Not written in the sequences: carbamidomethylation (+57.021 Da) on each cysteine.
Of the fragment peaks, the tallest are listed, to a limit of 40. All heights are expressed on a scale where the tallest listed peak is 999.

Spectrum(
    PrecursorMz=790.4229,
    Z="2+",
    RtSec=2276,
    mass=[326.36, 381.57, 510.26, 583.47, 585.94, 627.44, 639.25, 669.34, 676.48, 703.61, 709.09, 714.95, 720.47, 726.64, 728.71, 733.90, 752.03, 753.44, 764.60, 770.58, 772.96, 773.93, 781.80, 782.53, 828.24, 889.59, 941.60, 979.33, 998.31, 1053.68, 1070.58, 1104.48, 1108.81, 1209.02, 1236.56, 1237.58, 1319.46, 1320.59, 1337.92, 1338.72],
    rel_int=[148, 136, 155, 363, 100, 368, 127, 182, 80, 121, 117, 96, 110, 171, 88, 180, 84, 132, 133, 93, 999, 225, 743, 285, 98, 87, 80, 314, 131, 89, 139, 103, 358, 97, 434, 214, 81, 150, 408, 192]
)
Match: NKTKENILEEFSK, probability 0.99
Formula: C69H114N18O24 | Theoretical neutral mass: 1578.8253 Da | Precursor mass error: +3.7 ppm | Bonds covered: 7 of 12 | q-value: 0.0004 | Neutral mass: 1578.831 Da | Residues the ladder does not order: N1-K2, N6-I7, E10-K13
Assignments:
m/z 510.26: y4
m/z 639.25: y5
m/z 979.33: y8
m/z 1108.81: y9
m/z 1236.56: y10
m/z 1337.92: y11
m/z 669.34: y11 2+
m/z 828.24: b7
m/z 941.60: b8
m/z 1070.58: b9
m/z 1320.59: y11-NH3
m/z 326.36: b3-H2O
m/z 583.47: b5-H2O
m/z 1053.68: b9-NH3
m/z 781.80: prec-H2O 2+
m/z 1237.58: y10 isotope

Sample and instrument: Species sampled: Homo sapiens. SILAC-labelled cell lysates (SW480 light, SW620 heavy) mixed, digested, separated by strong cation exchange fractionation followed by reversed-phase nanoLC-MS/MS with CID on an LTQ Orbitrap Velos. Sample conditions: material: cultured cells; health: colorectal cancer; mixed cell lines: SW480 (non-metastatic) and SW620 (metastatic). Cleaved with trypsin. Measurements were performed with LTQ Orbitrap Velos as the instrument. Fragment tolerance: 0.5 m/z.